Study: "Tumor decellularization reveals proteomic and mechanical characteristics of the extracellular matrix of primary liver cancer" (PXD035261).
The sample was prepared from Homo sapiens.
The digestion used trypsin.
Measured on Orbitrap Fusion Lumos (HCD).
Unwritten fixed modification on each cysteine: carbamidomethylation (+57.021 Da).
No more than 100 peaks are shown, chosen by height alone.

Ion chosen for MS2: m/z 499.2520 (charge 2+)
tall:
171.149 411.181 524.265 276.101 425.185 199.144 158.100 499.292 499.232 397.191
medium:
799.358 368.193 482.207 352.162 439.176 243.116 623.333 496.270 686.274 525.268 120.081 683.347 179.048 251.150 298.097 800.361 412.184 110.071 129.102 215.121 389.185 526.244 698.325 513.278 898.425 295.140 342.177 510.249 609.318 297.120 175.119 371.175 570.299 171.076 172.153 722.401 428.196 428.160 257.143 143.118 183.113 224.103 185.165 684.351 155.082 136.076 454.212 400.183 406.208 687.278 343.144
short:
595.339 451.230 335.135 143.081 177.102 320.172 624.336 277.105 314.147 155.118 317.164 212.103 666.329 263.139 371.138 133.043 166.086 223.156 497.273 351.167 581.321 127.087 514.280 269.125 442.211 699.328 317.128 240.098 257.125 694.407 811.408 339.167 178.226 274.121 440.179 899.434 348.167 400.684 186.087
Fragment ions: 179.048 [y1+]; 276.101 [y2+]; 389.185 [y3+]; 526.244 [y4+]; 686.274 [y5+]; 799.358 [y6+]; 400.183 [y6++]; 898.425 [y7+]; 199.144 [b2+]; 609.318 [b5+]; 722.401 [b6+]; 371.175 [y3-H2O+]; 171.149 [a2+]; 581.321 [a5+]; 694.407 [a6+]; 411.181 [int(ICH)]; 510.249 [int(VICH)]; 524.265 [int(ICHL)]; 110.071 [imm. H]; 133.043 [imm. C(cam)]; 172.153 [a2+ isotope]; 277.105 [y2+ isotope]; 400.684 [y6++ isotope]; 412.184 [int(ICH) isotope]; 525.268 [int(ICHL) isotope]; 687.278 [y5+ isotope]; 800.361 [y6+ isotope]; 899.434 [y7+ isotope]
Likeliest peptide: VVICHLPC [99%]
Mods: only the fixed ones; Elemental formula: C43H72N12O11S2; Precursor error: +1.0 ppm; Explained intensity: 45%; Bonds covered: 7 of 7; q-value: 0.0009; Neutral mass: 996.489 Da; Specificity: one end was not made by the enzyme; Residues the ladder does not order: none